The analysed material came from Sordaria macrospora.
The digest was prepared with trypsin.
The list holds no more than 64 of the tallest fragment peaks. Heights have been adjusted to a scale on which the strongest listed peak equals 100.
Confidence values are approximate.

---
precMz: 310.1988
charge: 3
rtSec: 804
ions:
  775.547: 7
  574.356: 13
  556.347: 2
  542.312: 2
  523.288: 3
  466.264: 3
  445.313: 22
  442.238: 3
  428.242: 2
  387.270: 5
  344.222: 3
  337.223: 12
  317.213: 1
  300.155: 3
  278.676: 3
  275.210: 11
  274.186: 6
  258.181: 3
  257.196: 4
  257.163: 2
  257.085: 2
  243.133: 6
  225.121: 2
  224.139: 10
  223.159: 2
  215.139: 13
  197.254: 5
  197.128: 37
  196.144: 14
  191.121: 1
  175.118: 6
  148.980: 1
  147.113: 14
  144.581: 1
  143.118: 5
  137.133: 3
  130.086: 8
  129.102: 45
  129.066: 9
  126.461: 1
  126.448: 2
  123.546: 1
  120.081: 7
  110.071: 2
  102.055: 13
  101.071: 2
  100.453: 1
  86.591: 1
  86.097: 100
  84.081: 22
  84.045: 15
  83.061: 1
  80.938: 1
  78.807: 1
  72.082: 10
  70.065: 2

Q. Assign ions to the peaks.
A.
y1	147.113
y2	275.210
y4	445.313
y4^2	223.159
y5	574.356
y6^2	344.222
y1-H2O	129.102
y1-NH3	130.086
y2-H2O	257.196
y2-NH3	258.181
y5-H2O	556.347
y5-H2O^2	278.676
b2-H2O	224.139
b2-NH3	225.121
b3-H2O	337.223
b4-H2O	466.264
b5-H2O	523.288
a1	101.071
internal LE-CO	215.139
internal LE	243.133
internal LEG	300.155
Imm-E-H2O	84.045
Imm-K-NH3	84.081
Imm-L/I	86.097
Imm-E	102.055

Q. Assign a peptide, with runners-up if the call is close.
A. QILEGIKK
Match probability: 99%